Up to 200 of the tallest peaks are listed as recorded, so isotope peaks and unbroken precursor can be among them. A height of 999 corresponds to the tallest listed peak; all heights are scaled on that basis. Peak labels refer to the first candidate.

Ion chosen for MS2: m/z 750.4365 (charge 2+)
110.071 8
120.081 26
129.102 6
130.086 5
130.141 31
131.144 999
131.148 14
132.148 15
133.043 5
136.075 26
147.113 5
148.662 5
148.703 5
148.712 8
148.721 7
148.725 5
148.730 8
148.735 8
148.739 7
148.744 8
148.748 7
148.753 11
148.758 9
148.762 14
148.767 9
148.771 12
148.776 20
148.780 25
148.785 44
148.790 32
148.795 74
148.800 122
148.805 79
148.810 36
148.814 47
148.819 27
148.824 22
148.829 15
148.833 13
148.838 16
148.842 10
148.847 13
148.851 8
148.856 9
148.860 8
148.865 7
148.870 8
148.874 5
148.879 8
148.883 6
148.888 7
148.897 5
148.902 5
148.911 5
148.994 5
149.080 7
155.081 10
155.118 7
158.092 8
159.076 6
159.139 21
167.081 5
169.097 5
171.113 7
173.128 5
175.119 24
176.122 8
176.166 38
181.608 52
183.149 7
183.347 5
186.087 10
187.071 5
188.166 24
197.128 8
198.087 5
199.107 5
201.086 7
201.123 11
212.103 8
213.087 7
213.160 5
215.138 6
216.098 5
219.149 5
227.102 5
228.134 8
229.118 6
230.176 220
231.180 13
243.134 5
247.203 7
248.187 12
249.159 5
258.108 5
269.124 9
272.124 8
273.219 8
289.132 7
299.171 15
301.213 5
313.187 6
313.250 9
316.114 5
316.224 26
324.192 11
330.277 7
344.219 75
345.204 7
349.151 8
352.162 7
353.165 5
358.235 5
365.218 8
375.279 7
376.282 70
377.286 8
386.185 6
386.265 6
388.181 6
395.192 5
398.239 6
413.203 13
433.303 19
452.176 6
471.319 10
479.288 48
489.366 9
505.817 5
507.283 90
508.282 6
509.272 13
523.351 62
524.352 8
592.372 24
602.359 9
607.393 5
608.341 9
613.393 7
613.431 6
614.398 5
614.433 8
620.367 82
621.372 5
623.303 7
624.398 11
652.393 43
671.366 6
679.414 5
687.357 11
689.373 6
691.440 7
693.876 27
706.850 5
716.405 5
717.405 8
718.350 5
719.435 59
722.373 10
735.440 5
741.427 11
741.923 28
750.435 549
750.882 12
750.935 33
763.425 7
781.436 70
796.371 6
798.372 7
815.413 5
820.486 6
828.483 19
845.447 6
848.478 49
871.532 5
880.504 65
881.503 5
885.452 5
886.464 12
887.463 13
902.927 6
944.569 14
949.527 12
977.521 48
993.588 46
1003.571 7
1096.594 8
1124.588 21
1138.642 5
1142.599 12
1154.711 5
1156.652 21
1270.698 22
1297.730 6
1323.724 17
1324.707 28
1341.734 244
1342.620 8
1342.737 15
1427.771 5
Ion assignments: 376.282 -> y1 | 523.351 -> y2 | 652.393 -> y3 | 781.436 -> y4 | 880.504 -> y5 | 993.588 -> y6 | 1156.652 -> y7 | 344.219 -> b1 | 507.283 -> b2 | 620.367 -> b3 | 719.435 -> b4 | 848.478 -> b5 | 977.521 -> b6 | 1124.588 -> b7 | 763.425 -> y4-H2O | 1138.642 -> y7-H2O | 602.359 -> b3-H2O | 316.224 -> a1 | 479.288 -> a2 | 592.372 -> a3 | 691.440 -> a4 | 820.486 -> a5 | 949.527 -> a6 | 1096.594 -> a7 | 741.427 -> precursor-H2O++ | 741.923 -> precursor-NH3++ | 750.435 -> precursor++ | 120.081 -> imm. F | 136.075 -> imm. Y | 130.141 -> reporter | 131.144 -> reporter | 131.148 -> reporter | 132.148 -> reporter M+1 | 377.286 -> y1 M+1 | 508.282 -> b2 M+1 | 524.352 -> y2 M+1 | 621.372 -> b3 M+1 | 750.935 -> precursor++ M+1 | 881.503 -> y5 M+1
Match: (tmt)-NYLVEEFK(tmt) - 0.99
Share of listed intensity explained: 54%; Bonds covered: 7 of 7; Protein: Chaperone protein DnaK (dnaK, P0A6Z0); Taxon: Escherichia coli; Observed mass: 1498.858 Da; Termini: one end was not made by the enzyme

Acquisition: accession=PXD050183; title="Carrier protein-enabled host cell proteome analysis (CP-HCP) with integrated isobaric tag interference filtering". Derived from Escherichia coli. Digestion was done with trypsin. Instrument: Orbitrap Fusion (fragmentation by HCD).